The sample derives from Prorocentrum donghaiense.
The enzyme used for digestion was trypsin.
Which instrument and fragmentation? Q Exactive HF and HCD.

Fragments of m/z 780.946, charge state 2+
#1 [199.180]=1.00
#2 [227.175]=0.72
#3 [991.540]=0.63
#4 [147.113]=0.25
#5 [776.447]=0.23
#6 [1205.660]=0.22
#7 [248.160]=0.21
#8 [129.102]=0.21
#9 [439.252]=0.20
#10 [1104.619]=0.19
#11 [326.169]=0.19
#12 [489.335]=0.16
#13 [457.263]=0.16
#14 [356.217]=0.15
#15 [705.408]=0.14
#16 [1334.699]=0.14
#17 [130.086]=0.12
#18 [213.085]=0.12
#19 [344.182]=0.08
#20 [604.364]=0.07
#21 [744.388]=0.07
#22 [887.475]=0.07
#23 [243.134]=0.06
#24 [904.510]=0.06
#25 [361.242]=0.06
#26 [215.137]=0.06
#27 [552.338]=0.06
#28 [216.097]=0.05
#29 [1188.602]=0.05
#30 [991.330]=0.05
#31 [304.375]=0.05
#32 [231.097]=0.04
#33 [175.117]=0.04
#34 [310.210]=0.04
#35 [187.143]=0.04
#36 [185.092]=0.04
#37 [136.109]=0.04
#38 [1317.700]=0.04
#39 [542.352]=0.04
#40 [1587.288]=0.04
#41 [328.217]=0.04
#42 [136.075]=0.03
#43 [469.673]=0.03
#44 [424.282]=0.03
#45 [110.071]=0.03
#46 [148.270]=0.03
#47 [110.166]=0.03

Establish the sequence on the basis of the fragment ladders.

Precursor neutral mass is 1559.877 Da (m/z 780.946, charge state 2+).

y series, read from the C-terminus, starting from water plus a proton (19.018):
y1 147.113: +128.095 = K
y2 248.160: +101.047 = T
y3 361.242: +113.082 = L/I
y4 489.335: +128.093 = K
y5 604.364: +115.029 = D
y6 705.408: +101.044 = T
y7 776.447: +71.039 = A
y8 904.510: +128.063 = Q
y9 991.540: +87.030 = S
y10 1104.619: +113.079 = L/I
y11 1205.660: +101.041 = T
y12 1334.699: +129.039 = E
Final y -> MH+: 226.19 = tentatively L/I + L/I

Starting from a proton (1.007), the b series reads from the N-terminus:
b2 227.175: +226.168 = tentatively L/I + L/I
b3 356.217: +129.042 = E
b4 457.263: +101.046 = T

From these steps alone: [226.168]ETLSQATDKLTK. L = Leu or Ile.

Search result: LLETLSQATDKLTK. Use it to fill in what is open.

The gap of 226.168 is LL, calculated 226.168.
Calculated mass 1559.877 Da; observed 1559.877 Da.

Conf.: confident
Fragment ions: y1-18 129.102, y1-17 130.086, y1 147.113, internal TL-28 187.143, a2 199.180, internal ET-18 213.085, internal TL 215.137, internal SQ 216.097, b2 227.175, internal ET 231.097, internal LE 243.134, y2 248.160, internal LET-18 326.169, a3 328.217, internal LET 344.182, b3 356.217, y3 361.242, b4-18 439.252, b4 457.263, y4 489.335, b5-18 552.338, y5 604.364, y6 705.408, y7 776.447, y8-17 887.475, y8 904.510, y9 991.540, y10 1104.619, y11 1205.660, y12-17 1317.700, y12 1334.699